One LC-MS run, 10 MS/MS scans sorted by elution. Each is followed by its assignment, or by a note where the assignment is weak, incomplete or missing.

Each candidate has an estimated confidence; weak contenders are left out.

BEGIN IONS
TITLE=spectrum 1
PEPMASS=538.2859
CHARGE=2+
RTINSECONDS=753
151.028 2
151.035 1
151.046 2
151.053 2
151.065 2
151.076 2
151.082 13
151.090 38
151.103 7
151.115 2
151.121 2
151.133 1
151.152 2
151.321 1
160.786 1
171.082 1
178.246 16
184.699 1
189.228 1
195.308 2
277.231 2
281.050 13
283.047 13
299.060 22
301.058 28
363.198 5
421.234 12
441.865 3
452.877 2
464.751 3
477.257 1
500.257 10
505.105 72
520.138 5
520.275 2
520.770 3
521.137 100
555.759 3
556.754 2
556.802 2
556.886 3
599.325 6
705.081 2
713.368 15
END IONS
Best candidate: FSKNVHSTR
P(correct): 0.90
Other possibilities: none in contention
Modified residues: none; Error: +0.2 ppm; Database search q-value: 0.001; Observed mass: 1074.557 Da
Peak labels: 713.368 [b6], 421.234 [y7^2+], 500.257 [y4], 599.325 [y5], 363.198 [b3], 464.751 [y8^2+]

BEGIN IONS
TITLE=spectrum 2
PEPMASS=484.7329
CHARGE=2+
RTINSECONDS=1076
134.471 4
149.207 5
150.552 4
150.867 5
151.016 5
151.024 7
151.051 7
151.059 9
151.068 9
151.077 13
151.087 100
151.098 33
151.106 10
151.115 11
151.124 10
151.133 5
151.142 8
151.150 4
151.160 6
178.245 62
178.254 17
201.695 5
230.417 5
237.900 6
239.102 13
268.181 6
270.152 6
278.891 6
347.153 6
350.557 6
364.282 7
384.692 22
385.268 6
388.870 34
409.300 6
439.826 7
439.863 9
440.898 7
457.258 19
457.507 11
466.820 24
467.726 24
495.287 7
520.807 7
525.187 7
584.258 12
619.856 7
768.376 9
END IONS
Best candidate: AEALHAHGY
P(correct): 0.90
Other possibilities: none in contention
Modified residues: none; Error: +0.1 ppm; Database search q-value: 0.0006; Observed mass: 967.451 Da
Peak labels: 384.692 [y7^2+], 239.102 [y2], 584.258 [y5], 768.376 [y7]

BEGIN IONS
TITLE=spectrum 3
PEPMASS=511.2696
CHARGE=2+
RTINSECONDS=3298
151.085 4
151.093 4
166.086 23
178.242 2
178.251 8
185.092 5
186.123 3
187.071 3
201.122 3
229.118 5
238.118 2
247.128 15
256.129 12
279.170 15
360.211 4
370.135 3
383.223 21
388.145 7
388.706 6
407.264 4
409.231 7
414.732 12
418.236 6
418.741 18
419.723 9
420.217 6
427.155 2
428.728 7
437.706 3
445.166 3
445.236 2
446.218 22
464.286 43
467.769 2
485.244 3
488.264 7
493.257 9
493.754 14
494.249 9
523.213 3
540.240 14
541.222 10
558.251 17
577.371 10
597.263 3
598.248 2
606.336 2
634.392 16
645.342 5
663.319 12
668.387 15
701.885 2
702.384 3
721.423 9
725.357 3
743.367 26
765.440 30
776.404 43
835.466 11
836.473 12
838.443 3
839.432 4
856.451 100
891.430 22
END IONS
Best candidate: GENSGIGKLF
P(correct): 0.99
Other possibilities: none in contention
Modified residues: none; Error: +0.6 ppm; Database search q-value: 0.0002; Observed mass: 1020.525 Da
Peak labels: 856.451 [b9], 464.286 [y4], 743.367 [b8], 166.086 [y1], 558.251 [b6], 634.392 [y6], 279.170 [y2], 540.240 [b6-H2O], 836.473 [y8 M+1], 835.466 [y8], 577.371 [y5], 541.222 [b6-NH3], 419.723 [b9-H2O^2+], 721.423 [y7], 388.145 [b4], 428.728 [b9^2+], 409.231 [y8-H2O^2+], 420.217 [b9-NH3^2+], 418.236 [y8^2+], 407.264 [y3], 187.071 [b2], 838.443 [b9-H2O], 370.135 [b4-H2O], 725.357 [b8-H2O], 597.263 [b7-H2O], 445.166 [b5], 186.123 [int(GK)], 598.248 [b7-NH3], 427.155 [b5-H2O]
Likely also present: HPNSNLLDL [z=2] - 247.128 [y2], 360.211 [y3], 663.319 [b6], 776.404 [b7], 891.430 [b8]

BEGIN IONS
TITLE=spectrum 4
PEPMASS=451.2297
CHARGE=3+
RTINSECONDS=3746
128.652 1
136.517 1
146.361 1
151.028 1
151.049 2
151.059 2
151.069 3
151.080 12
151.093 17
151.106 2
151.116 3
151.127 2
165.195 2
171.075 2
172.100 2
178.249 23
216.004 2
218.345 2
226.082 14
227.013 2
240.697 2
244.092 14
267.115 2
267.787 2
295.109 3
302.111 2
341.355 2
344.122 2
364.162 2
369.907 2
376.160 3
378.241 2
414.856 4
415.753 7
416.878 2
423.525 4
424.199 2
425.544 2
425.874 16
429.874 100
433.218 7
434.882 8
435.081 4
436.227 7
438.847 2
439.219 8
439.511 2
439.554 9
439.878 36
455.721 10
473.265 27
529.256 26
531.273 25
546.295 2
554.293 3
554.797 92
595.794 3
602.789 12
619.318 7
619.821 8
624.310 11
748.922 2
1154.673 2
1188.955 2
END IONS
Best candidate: NEYDSLRLRW
P(correct): 0.90
Other possibilities: none in contention
Modified residues: none; Error: -0.6 ppm; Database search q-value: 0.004; Observed mass: 1350.667 Da
Peak labels: 554.797 [y8^2+], 473.265 [y7^2+], 226.082 [b2-H2O], 244.092 [b2], 619.821 [y9^2+ M+1], 619.318 [y9^2+], 415.753 [y6^2+]

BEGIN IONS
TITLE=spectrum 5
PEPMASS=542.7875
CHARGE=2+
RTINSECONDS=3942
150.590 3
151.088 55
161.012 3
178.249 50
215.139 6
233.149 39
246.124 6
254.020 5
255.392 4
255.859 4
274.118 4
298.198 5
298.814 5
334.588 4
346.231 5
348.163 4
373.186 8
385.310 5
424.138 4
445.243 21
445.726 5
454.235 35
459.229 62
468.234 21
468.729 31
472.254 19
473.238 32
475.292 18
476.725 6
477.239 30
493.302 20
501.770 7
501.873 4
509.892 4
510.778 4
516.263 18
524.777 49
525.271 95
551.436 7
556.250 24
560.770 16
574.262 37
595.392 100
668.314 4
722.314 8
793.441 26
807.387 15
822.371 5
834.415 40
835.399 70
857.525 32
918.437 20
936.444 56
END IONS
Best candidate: QYGKDFLTL
P(correct): 0.99
Other possibilities: none in contention
Modified residues: none; Error: +0.4 ppm; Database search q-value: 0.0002; Observed mass: 1083.560 Da
Peak labels: 835.399 [b7-NH3], 459.229 [b4-H2O], 936.444 [b8-NH3], 834.415 [b7-H2O], 233.149 [y2], 574.262 [b5-H2O], 468.729 [b8-NH3^2+], 477.239 [b4], 793.441 [y7], 468.234 [b8-H2O^2+], 493.302 [y4], 475.292 [y4-H2O], 722.314 [b6-NH3], 215.139 [y2-H2O], 346.231 [y3], 274.118 [b2-H2O]

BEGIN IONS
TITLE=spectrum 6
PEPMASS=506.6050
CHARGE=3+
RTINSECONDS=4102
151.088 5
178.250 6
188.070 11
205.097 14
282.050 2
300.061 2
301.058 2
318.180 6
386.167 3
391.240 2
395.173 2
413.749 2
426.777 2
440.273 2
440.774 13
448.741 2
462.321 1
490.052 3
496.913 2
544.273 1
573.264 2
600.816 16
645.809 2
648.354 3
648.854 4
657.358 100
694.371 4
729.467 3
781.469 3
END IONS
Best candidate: KEWESEGKIILW
P(correct): 0.90
Other possibilities: none in contention
Modified residues: none; Error: +0.4 ppm; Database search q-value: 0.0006; Observed mass: 1516.793 Da
Peak labels: 657.358 [b11^2+], 600.816 [b10^2+], 205.097 [y1], 318.180 [y2], 648.854 [b11-H2O^2+ M+1], 729.467 [y6], 386.167 [b6-H2O^2+], 648.354 [b11-H2O^2+], 395.173 [b6^2+], 573.264 [b4], 544.273 [b9^2+]

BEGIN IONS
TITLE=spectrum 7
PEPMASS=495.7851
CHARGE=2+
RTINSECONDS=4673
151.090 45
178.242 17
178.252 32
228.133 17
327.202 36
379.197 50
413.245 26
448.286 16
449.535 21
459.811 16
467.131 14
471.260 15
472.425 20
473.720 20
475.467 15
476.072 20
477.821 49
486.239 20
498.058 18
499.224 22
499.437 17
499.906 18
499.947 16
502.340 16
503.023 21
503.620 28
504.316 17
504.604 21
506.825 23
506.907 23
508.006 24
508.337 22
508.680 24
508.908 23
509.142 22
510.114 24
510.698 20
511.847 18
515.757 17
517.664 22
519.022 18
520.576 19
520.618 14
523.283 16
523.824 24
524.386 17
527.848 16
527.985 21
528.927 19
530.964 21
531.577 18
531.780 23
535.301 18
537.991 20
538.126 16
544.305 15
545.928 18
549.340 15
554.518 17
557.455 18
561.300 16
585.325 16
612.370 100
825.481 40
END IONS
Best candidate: VQTAVINVF
P(correct): 0.75
Other possibilities: none in contention
Observed mass: 989.556 Da
Peak labels: 612.370 [b6], 379.197 [y3], 825.481 [b8], 228.133 [b2]

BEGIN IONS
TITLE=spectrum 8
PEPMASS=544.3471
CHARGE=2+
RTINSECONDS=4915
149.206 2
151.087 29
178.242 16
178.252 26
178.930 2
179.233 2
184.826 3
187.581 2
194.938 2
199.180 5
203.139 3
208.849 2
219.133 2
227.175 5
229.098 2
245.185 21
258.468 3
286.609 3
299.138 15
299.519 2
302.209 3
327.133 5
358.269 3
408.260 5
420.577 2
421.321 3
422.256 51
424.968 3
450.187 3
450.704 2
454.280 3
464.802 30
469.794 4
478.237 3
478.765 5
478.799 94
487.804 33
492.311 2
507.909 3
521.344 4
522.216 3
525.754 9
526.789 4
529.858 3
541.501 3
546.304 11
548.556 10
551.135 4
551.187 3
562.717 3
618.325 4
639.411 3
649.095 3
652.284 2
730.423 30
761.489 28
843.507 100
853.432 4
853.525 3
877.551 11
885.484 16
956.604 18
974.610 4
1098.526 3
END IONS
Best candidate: IPSRYLLLL
P(correct): 0.99
Other possibilities: none in contention
Modified residues: none; Error: -0.4 ppm; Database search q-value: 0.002; Observed mass: 1086.680 Da
Peak labels: 843.507 [b7], 478.799 [b8^2+], 422.256 [b7^2+], 487.804 [y8^2+], 730.423 [b6], 245.185 [y2], 877.551 [y7], 227.175 [y2-H2O], 469.794 [b8-H2O^2+], 974.610 [y8], 454.280 [b4], 358.269 [y3]

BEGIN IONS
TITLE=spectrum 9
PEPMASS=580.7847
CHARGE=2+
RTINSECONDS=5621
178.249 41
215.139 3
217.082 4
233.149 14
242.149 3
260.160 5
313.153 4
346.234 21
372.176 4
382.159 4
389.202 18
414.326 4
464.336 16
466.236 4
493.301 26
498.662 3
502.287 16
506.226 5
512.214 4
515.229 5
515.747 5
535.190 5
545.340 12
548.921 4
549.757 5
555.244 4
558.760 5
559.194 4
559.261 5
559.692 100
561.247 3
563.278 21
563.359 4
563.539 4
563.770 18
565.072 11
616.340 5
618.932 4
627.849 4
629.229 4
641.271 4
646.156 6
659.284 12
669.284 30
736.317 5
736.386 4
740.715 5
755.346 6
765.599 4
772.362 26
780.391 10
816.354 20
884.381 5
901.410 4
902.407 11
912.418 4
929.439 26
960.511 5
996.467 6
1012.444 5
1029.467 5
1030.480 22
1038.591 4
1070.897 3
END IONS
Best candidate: FYNSFLEQL
P(correct): 0.99
Other possibilities: none in contention
Modified residues: none; Error: -0.1 ppm; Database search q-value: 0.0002; Observed mass: 1159.555 Da
Peak labels: 772.362 [b6], 389.202 [y3], 502.287 [y4], 659.284 [b5], 755.346 [b6-NH3], 996.467 [y8-NH3], 884.381 [b7-NH3], 260.160 [y2], 1012.444 [b8-NH3], 1029.467 [b8], 512.214 [b4], 641.271 [b5-H2O], 372.176 [y3-NH3], 901.410 [b7], 736.386 [y6], 242.149 [y2-H2O]

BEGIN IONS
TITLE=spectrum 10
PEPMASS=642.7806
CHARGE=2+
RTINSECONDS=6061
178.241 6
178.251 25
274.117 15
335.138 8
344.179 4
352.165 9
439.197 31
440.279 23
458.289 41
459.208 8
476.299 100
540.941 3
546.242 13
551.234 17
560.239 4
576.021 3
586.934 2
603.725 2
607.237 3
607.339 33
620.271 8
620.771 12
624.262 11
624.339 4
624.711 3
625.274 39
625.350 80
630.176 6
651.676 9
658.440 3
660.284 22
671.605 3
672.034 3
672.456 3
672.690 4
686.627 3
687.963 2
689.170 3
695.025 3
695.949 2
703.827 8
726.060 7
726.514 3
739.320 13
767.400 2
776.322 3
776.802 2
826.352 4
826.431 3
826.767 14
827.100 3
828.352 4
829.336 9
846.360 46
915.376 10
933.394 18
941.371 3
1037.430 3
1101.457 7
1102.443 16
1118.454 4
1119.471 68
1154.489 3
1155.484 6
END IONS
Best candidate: TELDSNWSWF
P(correct): 0.99
Other possibilities: none in contention
Modified residues: none; Error: +0.6 ppm; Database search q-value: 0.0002; Observed mass: 1283.547 Da
Peak labels: 1119.471 [b9], 846.360 [b7], 625.274 [y4], 439.197 [y3], 660.284 [b6], 933.394 [b8], 1102.443 [b9-NH3], 546.242 [b5], 739.320 [y5], 915.376 [b8-H2O], 352.165 [y2], 829.336 [b7-NH3], 459.208 [b4], 1101.457 [b9-H2O], 828.352 [b7-H2O], 826.352 [y6], 344.179 [b3], 941.371 [y7], 1037.430 [y8-NH3]

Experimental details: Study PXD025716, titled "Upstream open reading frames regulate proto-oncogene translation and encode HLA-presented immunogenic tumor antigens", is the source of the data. The sample under study is from Homo sapiens. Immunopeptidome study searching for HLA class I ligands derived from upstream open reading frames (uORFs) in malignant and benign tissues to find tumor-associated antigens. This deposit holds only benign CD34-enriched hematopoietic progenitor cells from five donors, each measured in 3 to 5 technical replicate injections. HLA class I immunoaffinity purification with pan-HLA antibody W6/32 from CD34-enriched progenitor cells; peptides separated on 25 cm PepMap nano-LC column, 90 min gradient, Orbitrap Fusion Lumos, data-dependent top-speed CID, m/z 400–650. The sample: material: CD34-enriched hematopoietic progenitor cells from mobilized blood; clinical group: benign (no hematological malignancy); extract: HLA class I peptides (W6/32 immunoaffinity); method: nano-LC-MS/MS, Orbitrap Fusion Lumos, CID, positive. Keep in mind that nobody digested this sample with a protease before measuring it. Which fragmentation method? CID.